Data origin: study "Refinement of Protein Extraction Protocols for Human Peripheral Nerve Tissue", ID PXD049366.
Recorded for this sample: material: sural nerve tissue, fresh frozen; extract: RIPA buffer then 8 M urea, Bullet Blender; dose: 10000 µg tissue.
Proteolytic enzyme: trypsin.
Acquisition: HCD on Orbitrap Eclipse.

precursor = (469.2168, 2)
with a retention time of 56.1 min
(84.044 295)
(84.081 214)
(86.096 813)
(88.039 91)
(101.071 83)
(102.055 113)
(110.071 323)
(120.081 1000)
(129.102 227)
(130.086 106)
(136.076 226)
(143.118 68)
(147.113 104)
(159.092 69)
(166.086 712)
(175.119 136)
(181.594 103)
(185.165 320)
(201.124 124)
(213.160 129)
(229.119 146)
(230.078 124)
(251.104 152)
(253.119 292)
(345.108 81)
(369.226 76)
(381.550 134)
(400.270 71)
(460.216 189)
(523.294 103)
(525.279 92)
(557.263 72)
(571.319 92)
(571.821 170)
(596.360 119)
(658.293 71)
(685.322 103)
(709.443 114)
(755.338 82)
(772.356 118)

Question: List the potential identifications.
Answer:
  IVNDDQSF, 90%

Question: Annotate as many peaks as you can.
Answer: 166.086 y1, 253.119 y2, 213.160 b2, 557.263 b5, 685.322 b6, 772.356 b7, 755.338 b7-NH3, 185.165 a2, 460.216 prec-H2O^2, 230.078 internal ND, 345.108 internal NDD, 84.044 imm(Q-NH3), 86.096 imm(L/I), 88.039 imm(D), 101.071 imm(Q), 120.081 imm(F)

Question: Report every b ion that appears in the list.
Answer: b2, b5, b6 and b7.